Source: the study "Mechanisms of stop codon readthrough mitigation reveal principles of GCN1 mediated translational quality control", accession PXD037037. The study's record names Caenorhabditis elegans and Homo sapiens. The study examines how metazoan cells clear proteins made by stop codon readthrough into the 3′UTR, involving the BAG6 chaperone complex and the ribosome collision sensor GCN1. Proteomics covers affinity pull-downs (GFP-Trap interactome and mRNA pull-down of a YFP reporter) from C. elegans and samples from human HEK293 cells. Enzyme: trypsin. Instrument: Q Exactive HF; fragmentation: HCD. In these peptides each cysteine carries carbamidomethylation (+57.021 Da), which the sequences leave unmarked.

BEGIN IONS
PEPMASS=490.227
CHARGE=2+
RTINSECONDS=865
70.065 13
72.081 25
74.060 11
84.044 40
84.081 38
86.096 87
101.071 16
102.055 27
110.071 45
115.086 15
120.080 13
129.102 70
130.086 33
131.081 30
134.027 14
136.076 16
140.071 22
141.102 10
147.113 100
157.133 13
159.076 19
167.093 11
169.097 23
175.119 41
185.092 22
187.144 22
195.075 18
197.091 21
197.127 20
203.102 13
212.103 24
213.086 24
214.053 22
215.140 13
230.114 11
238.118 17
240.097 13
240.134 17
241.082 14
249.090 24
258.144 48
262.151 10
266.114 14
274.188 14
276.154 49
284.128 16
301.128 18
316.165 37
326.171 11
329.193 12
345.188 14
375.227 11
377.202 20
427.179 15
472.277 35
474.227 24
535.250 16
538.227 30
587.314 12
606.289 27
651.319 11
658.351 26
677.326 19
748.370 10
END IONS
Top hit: QEALEM[Oxidation]SR, probability 0.95
Modified residues: oxidation on M6; Chemical formula: C38H66N12O16S; Calculated monoisotopic mass: 978.4440 Da; Explained intensity: 25%; Bond coverage: 4 of 7; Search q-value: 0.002; Protein: Mitochondrial disaggregase (CLPB, Q9H078); Position in protein: 511-518; Taxon: Homo sapiens; Measured neutral mass: 978.439 Da; Order taken from the database: Q1-A3, E5-M6
Peaks accounted for:
84.044: immonium E-H2O
86.096: immonium L/I
101.071: a(1)
102.055: immonium E
175.119: y(1)
230.114: a(2)
240.097: b(2)-H2O
241.082: b(2)-NH3
262.151: y(2)
345.188: y(3)-CH4SO
474.227: y(4)-CH4SO
538.227: y(4)
587.314: y(5)-CH4SO
651.319: y(5)
658.351: y(6)-CH4SO